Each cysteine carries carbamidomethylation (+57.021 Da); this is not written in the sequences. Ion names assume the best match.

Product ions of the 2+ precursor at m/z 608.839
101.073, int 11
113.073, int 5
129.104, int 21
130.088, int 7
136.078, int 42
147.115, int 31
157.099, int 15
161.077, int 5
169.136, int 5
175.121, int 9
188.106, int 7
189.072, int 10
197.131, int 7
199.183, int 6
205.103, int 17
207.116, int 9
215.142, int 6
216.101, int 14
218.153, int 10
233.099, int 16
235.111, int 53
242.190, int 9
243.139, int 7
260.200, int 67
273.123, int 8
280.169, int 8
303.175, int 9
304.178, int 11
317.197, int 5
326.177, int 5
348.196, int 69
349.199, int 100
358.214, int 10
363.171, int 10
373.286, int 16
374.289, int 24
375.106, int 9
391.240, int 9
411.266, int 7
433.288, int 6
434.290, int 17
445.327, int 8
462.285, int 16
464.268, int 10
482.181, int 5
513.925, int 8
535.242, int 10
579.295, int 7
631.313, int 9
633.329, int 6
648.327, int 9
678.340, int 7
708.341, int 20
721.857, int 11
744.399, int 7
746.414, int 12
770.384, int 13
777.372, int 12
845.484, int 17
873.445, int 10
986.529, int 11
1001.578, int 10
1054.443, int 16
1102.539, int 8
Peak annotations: y1 at 175.121, y5 at 633.329, y6 at 746.414, y7 at 845.484, y9 at 1001.578, b2 at 216.101, b3 at 273.123, y8-NH3++ at 464.268, a2 at 188.106
Proposed peptides:
- NTGVVLETEVR	high
Mods: none | Molecular formula: C51H89N15O19 | Monoisotopic mass: 1215.6459 Da | Cleavages seen: 6 of 10
Another precursor seems to contribute: TMIELDGTPNK/2 at m/z 609.81, with y1 at 147.115, b2 at 233.099, y3 at 358.214, y6 at 631.313, y7 at 744.399, y8 at 873.445, y9 at 986.529

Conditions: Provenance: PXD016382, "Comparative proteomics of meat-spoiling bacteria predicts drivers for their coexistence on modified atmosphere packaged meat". Sample details: material: bacterial cells; medium: meat simulation medium; time: exponential growth phase. The digest was prepared with trypsin. MS2 spectra: HCD, acquired on Q Exactive HF-X.